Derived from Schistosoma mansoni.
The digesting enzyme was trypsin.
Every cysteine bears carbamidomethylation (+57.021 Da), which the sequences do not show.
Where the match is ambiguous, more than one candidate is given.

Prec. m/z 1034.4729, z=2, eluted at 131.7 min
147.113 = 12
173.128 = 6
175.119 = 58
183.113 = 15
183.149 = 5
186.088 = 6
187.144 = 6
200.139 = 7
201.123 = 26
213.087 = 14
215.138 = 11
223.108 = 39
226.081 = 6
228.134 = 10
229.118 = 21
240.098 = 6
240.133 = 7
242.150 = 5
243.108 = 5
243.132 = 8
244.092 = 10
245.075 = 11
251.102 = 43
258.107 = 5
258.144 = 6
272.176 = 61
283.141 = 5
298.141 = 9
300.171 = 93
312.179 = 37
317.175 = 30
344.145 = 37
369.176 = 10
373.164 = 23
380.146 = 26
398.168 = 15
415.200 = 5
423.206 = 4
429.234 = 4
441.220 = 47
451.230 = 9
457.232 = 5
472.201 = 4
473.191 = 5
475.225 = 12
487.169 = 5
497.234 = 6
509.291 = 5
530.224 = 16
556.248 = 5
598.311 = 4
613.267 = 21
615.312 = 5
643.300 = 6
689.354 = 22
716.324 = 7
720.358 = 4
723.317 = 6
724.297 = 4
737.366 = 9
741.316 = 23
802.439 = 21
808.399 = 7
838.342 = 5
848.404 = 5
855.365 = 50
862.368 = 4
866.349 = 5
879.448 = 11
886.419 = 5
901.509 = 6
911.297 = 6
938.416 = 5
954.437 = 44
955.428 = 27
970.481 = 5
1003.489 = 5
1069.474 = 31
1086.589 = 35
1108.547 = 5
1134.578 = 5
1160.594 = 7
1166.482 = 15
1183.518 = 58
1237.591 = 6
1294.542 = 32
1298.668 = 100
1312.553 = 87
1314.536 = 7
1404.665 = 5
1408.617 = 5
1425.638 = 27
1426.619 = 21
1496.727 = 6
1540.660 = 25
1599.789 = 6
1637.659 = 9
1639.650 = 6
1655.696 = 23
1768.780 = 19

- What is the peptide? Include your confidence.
  1. LWLDDIENDVNQGDEHR - very strong

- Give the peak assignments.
  175.119 = y1, 186.088 = int. QG, 201.123 = int. LD-CO, 215.138 = int. IE-CO, 226.081 = int. EN-H2O, 229.118 = int. LD, 243.108 = int. NQ, 243.132 = int. IE, 244.092 = int. EN, 245.075 = int. DE, 272.176 = a2, 300.171 = b2, 312.179 = y2, 344.145 = int. LDD, 415.200 = int. WLD, 423.206 = y3-H2O, 441.220 = y3, 457.232 = int. LDDI, 472.201 = int. DIEN, 473.191 = int. DDIE, 530.224 = int. WLDD, 556.248 = y4, 613.267 = y5, 615.312 = a5, 643.300 = b5, 723.317 = y6-H2O, 724.297 = y6-NH3, 741.316 = y6, 838.342 = y7-NH3, 855.365 = y7, 938.416 = b16-H2O++, 954.437 = y8, 1069.474 = y9, 1166.482 = y10-NH3, 1183.518 = y10, 1294.542 = y11-H2O, 1312.553 = y11, 1408.617 = y12-NH3, 1425.638 = y12, 1540.660 = y13, 1637.659 = y14-H2O, 1655.696 = y14, 1768.780 = y15

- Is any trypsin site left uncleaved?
  It has none.

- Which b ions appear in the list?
  b2 and b5.

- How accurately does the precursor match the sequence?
  The theoretical value, m/z 1034.4720, yields a relative error of +0.9 ppm.

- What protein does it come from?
  Protein kinase (A0A3Q0KIA3), residues 18 to 34.